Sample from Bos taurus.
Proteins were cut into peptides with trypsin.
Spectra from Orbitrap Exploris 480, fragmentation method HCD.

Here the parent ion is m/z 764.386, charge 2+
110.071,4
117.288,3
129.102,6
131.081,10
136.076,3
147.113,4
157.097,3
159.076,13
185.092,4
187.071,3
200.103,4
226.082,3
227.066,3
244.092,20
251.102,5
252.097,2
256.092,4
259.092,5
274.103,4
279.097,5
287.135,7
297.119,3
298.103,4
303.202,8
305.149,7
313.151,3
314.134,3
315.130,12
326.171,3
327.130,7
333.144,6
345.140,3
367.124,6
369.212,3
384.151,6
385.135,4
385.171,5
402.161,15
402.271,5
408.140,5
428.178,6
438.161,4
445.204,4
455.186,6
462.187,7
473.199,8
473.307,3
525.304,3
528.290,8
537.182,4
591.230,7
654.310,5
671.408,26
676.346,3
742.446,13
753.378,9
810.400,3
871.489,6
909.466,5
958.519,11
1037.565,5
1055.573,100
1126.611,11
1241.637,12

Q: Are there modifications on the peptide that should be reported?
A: Nope.

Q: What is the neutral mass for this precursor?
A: Take the m/z, subtract 1.00728, multiply what remains by 2, and you get 1526.757 Da.

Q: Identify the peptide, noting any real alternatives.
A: SAQDAPSEAPTAVGVK - 99%

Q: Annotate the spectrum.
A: 129.102 (y1-H2O); 131.081 (a2); 147.113 (y1); 157.097 (internal VG); 159.076 (b2); 185.092 (internal PS); 187.071 (internal DA); 200.103 (internal AQ); 244.092 (internal QD); 287.135 (b3); 303.202 (y3); 314.134 (internal PSE); 315.130 (internal AQD); 369.212 (internal PTAV); 384.151 (b4-H2O); 385.135 (b4-NH3); 385.171 (internal APSE); 402.161 (b4); 402.271 (y4); 445.204 (a5); 455.186 (b5-H2O); 473.199 (b5); 473.307 (y5); 525.304 (internal PTAVGV); 528.290 (y11++); 671.408 (y7); 676.346 (y14-H2O++); 742.446 (y8); 871.489 (y9); 958.519 (y10); 1037.565 (y11-H2O); 1055.573 (y11); 1126.611 (y12); 1241.637 (y13)

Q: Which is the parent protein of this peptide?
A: Contactin-1 (CNTN1, Q28106), residues 803 to 818.

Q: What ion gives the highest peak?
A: You are looking at y11 at m/z 1055.573, which corresponds to the last 11 residues (PSEAPTAVGVK), charge 1+.